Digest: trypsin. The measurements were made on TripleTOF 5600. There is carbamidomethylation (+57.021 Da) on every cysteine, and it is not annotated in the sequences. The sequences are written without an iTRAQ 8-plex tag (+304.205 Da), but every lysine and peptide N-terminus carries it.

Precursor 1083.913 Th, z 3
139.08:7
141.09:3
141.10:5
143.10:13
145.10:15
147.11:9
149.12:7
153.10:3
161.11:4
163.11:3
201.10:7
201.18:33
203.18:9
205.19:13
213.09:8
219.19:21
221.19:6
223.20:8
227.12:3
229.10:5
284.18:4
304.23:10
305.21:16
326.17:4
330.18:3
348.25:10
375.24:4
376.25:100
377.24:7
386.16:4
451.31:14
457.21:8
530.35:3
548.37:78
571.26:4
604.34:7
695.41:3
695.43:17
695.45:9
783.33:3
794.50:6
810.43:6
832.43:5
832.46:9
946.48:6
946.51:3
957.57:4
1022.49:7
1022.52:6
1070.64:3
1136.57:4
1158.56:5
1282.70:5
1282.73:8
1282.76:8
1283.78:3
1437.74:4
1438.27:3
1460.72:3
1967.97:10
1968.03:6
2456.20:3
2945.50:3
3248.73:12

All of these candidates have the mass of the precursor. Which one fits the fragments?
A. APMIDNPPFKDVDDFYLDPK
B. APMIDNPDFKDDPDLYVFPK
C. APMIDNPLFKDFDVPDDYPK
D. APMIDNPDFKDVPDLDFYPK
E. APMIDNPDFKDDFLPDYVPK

Result: B, APMIDNPDFKDDPDLYVFPK.

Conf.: very high
Annotation: y1 = 451.31, y2 = 548.37, y3 = 695.45, y4 = 794.50, y5 = 957.57, y6 = 1070.64, y8 = 1282.73, y19++ = 1437.74, b1 = 376.25, b3 = 604.34, b5 = 832.46, b6 = 946.51, b8 = 1158.56, b12 = 1967.97, b16 = 2456.20, a1 = 348.25, int. PM-CO = 201.10, int. PD = 213.09, int. PM = 229.10, int. PDL = 326.17, int. PMID = 457.21, tag ion = 305.21